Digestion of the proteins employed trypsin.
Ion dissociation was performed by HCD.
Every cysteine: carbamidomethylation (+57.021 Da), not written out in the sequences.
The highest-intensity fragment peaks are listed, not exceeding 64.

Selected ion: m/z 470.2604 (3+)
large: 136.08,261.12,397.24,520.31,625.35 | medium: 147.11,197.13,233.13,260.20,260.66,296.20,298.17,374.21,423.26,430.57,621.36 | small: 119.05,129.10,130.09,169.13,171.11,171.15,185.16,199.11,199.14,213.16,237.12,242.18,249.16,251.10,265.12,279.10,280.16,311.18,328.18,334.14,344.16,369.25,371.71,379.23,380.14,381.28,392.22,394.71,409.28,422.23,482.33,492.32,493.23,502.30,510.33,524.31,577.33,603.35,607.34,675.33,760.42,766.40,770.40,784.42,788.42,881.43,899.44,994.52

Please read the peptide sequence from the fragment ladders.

With m/z 470.2604 and charge 3+, the precursor has a neutral mass of 1407.759 Da.

Take water plus a proton (19.018) as the start and read the y series from the C-terminus:
y1 147.11: +128.09 = K
y2 260.20: +113.09 = L/I
y3 423.26: +163.06 = Y
y4 520.31: +97.05 = P
y5 621.36: +101.05 = T
y6 784.42: +163.06 = Y
y7 899.44: +115.02 = D
Subtracting the last y ion from MH+: 509.33 = an unassigned stretch

The b series goes from the N-terminus, and its starting value is a proton (1.007):
b2 199.11: +198.10 = a gap that may be P + T (this step gives no order)
b3 298.17: +99.06 = V
b4 397.24: +99.07 = V
b5 510.33: +113.09 = L/I
b6 625.35: +115.02 = D
b7 788.42: +163.07 = Y

Combined: <198.10>VVLDYTPYLK. These steps give only the mass of each gap. I and L are not distinguished.

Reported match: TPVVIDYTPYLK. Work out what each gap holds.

198.10: TP, 198.100 by calculation
Total: 1407.765 Da calculated, 1407.759 Da from the precursor.

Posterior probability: 0.99
What each peak is:
147.11	y1
260.20	y2
423.26	y3
520.31	y4
260.66	y4²⁺
621.36	y5
311.18	y5²⁺
784.42	y6
899.44	y7
199.11	b2
298.17	b3
397.24	b4
510.33	b5
625.35	b6
788.42	b7
129.10	y1-H2O
130.09	y1-NH3
242.18	y2-H2O
502.30	y4-H2O
603.35	y5-H2O
881.43	y7-H2O
994.52	y8-H2O
280.16	b3-H2O
379.23	b4-H2O
492.32	b5-H2O
607.34	b6-H2O
770.40	b7-H2O
171.11	a2
369.25	a4
482.33	a5
760.42	a7
169.13	internal-PV-CO
171.15	internal-VV-CO
185.16	internal-VI-CO
197.13	internal-PV
199.14	internal-VV
213.16	internal-VI
233.13	internal-PY-CO
237.12	internal-YT-CO
251.10	internal-DY-CO
261.12	internal-PY
265.12	internal-YT
279.10	internal-DY
296.20	internal-PVV
328.18	internal-VID
374.21	internal-PYL
380.14	internal-DYT
409.28	internal-PVVI
493.23	internal-IDYT
524.31	internal-PVVID
136.08	imm Y